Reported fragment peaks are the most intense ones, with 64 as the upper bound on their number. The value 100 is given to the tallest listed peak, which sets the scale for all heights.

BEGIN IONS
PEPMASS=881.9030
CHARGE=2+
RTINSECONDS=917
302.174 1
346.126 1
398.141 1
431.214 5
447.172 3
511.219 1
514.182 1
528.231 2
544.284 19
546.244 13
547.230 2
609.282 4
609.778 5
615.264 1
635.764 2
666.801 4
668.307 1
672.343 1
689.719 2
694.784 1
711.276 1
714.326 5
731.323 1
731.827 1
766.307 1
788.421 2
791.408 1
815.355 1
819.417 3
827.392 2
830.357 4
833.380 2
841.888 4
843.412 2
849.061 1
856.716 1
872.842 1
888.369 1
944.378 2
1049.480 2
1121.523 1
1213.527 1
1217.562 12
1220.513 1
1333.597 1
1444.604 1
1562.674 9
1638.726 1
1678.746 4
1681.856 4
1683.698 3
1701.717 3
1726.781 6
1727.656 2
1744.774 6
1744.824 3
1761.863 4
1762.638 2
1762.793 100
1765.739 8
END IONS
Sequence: VTTEDPAN(deam)DFQPNTGR
Confidence: probable, 95%
Mods: deamidation on N8; Calculated monoisotopic mass: 1761.7806 Da; Precursor mass error: +6.2 ppm; Explained intensity: 69%; Bond coverage: 8 of 15; Order not fixed by the main ion series: V1-T2, P6-A7, N8-D9, P12-R16
Assignments: 302.174: b3 | 346.126: internal TED | 431.214: b4 | 447.172: internal TTED | 528.231: b5-H2O | 544.284: y5 | 546.244: b5 | 609.282: y11++ | 609.778: y11++ isotope | 666.801: y12++ | 672.343: y6 | 714.326: b7 | 731.323: y13++ | 731.827: y13++ isotope | 819.417: y7 | 944.378: b9 | 1049.480: y9 | 1217.562: y11 | 1444.604: y13-NH3 | 1562.674: y14 | 1762.793: parent

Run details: Enzyme: trypsin. MS/MS acquired on timsTOF Pro.